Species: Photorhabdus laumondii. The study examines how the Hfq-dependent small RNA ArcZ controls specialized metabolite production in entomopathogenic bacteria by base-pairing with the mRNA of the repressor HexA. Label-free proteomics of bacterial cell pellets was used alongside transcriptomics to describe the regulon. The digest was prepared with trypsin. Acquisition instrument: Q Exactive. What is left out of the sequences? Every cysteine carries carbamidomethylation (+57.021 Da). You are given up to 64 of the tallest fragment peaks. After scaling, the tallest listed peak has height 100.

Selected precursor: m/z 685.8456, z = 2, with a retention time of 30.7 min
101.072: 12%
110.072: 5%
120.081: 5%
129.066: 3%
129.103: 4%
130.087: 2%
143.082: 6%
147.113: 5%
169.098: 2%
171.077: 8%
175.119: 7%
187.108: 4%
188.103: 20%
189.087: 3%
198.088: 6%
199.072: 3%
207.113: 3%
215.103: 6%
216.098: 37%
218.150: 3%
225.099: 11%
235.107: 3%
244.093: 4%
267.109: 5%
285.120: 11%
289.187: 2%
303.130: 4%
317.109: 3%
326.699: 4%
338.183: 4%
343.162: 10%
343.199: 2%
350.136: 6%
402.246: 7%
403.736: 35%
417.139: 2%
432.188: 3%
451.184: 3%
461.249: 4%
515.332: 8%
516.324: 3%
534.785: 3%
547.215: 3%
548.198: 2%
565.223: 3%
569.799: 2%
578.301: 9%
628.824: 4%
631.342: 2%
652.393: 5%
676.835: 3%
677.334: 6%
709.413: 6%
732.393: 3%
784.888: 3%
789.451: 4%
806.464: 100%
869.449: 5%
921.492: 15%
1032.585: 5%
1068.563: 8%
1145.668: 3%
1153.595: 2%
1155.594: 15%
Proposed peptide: NTSFDPGHINIR
Certainty: 0.99
Modifications: none
Chemical formula: C59H91N19O19
Theoretical neutral mass: 1369.6739 Da
Precursor mass error: +2.0 ppm
Cleavages seen: 10 of 11
Species: Photorhabdus laumondii
Residues whose order the peaks leave open: N10-I11
Peaks accounted for: y1 (175.119), y3 (402.246), y4 (515.332), y5 (652.393), y6 (709.413), y7 (806.464), y7++ (403.736), y8 (921.492), y8++ (461.249), y9 (1068.563), y9++ (534.785), y10 (1155.594), y10++ (578.301), y11++ (628.824), b2 (216.098), b3 (303.130), b5 (565.223), b2-H2O (198.088), b2-NH3 (199.072), b3-H2O (285.120), b4-H2O (432.188), b5-H2O (547.215), b5-NH3 (548.198), a2 (188.103), precursor-H2O++ (676.835), precursor-NH3++ (677.334), int TS-H2O (171.077), int TS (189.087), int SF-CO (207.113), int SF (235.107), int SFD (350.136), int TSFD (451.184), Imm-H (110.072), Imm-F (120.081)